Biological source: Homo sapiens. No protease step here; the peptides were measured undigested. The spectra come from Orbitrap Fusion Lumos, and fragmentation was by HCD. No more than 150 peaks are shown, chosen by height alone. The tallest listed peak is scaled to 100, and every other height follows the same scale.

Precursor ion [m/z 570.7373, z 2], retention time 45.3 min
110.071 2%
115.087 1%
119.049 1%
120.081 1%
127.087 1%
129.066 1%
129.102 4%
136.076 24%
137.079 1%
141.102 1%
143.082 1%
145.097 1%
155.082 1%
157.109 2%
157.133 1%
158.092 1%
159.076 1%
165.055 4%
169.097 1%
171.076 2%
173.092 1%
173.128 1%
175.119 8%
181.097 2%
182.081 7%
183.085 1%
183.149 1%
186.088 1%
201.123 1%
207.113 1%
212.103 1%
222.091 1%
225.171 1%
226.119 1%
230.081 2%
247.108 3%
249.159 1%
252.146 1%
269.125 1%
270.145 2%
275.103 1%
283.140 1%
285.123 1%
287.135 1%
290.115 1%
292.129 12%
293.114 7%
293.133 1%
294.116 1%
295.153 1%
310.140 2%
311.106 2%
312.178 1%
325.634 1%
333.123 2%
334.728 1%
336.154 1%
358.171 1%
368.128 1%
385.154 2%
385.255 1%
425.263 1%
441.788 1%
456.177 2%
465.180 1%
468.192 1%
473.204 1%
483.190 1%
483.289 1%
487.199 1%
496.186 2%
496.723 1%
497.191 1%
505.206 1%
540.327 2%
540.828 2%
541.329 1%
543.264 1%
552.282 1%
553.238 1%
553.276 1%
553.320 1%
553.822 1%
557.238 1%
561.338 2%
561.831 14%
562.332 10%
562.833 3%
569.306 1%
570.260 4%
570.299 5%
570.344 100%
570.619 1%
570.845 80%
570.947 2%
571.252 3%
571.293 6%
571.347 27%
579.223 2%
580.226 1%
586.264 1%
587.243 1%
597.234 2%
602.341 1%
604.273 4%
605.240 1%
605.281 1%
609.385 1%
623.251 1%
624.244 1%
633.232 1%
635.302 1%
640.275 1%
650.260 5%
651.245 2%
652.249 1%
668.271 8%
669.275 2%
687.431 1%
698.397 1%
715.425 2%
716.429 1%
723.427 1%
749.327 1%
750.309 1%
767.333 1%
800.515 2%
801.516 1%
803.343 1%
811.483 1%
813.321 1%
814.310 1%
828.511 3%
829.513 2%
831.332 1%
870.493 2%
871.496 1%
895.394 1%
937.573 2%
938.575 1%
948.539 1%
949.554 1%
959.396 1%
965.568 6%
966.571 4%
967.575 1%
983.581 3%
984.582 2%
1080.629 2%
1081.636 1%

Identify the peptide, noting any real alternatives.
YM[Oxidation]GQTAYQY
Reliability: high, 99%

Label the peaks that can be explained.
Imm-Y	136.076
Imm-Y isotope	137.079
y(1)	182.081
y(1) isotope	183.085
b(2)-CH4SO	247.108
internal GQT-H2O	269.125
internal GQT	287.135
y(2)-H2O	292.129
y(2)-NH3	293.114
y(2)-H2O isotope	293.133
y(2)-NH3 isotope	294.116
y(2)	310.140
b(2)	311.106
internal M[Oxidation]GQ	333.123
internal TAY	336.154
internal GQTA	358.171
b(3)	368.128
y(3)-NH3	456.177
a(4)	468.192
y(3)	473.204
b(4)	496.186
b(4) isotope	497.191
b(5)-H2O	579.223
b(5)-H2O isotope	580.226
b(5)	597.234
b(6)-CH4SO	604.273
b(6)-CH4SO isotope	605.281
a(6)	640.275
b(6)-H2O	650.260
b(6)-NH3	651.245
b(6)-NH3 isotope	652.249
b(6)	668.271
b(6) isotope	669.275
b(7)-CH4SO	767.333
a(7)	803.343
b(7)-H2O	813.321
b(7)-NH3	814.310
b(7)	831.332
b(8)-CH4SO	895.394
b(8)	959.396

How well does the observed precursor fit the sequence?
Error +0.6 ppm vs. calculated m/z 570.7370.

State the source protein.
Probable ATP-dependent RNA helicase DDX17 (DDX17, Q92841), residues 709 to 717.

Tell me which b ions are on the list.
b2, b3, b4, b5, b6, b7 and b8.

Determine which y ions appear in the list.
y1, y2 and y3.